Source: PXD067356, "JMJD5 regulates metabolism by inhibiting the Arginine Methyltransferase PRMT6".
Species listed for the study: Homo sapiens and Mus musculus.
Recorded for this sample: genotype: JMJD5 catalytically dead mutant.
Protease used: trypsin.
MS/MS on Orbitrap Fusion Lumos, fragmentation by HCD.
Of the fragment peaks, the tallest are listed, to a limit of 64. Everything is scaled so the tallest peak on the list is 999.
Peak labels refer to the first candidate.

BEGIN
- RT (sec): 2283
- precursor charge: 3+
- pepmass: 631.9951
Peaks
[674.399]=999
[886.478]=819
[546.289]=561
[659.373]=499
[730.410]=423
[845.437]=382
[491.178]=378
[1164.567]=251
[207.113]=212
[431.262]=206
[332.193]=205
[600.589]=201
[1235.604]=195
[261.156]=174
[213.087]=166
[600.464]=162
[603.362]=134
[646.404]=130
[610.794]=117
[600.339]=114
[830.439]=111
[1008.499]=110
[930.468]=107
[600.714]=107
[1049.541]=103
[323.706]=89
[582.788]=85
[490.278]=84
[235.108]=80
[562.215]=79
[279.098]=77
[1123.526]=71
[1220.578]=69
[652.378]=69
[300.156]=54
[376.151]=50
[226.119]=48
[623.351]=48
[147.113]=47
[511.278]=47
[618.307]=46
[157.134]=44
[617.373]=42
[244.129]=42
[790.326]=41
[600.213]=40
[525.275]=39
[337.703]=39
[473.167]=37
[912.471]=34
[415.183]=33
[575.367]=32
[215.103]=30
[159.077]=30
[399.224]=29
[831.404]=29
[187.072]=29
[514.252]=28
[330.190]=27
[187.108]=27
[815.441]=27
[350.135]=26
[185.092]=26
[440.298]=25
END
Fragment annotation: 147.113 y1+; 159.077 internal DA-CO; 185.092 internal PD-CO; 187.072 internal DA; 187.108 internal DV-CO; 207.113 a2+; 213.087 internal PD; 215.103 internal DV; 235.108 b2+; 244.129 y2-NH3+; 261.156 y2+; 279.098 internal DY; 300.156 internal DAL; 330.190 y6++; 332.193 y3+; 337.703 b6++; 350.135 internal YDA; 376.151 internal PDY; 399.224 internal ALDV; 415.183 internal DALD; 431.262 y4+; 440.298 internal VRLA; 490.278 b4+; 491.178 internal PDYD; 525.275 b9++; 546.289 y5+; 562.215 internal PDYDA; 575.367 a5+; 582.788 b10++; 603.362 b5+; 610.794 y11++; 618.307 b11++; 646.404 a6+; 659.373 y6+; 674.399 b6+; 730.410 y7+; 830.439 y15++; 845.437 y8+; 886.478 b8+; 1008.499 y9+; 1049.541 b9+; 1123.526 y10+; 1164.567 b10+; 1220.578 y11+; 1235.604 b11+
Best hit: AYVRLAPDYDALDVANK
Posterior probability: 0.99
Alternatives: nothing close
PTMs: none; Bond coverage: 14 of 16; Protein match: Large ribosomal subunit protein uL23 (RPL23A, P62750); Protein positions: 136-152; Residues whose order the peaks leave open: A1-Y2, V3-R4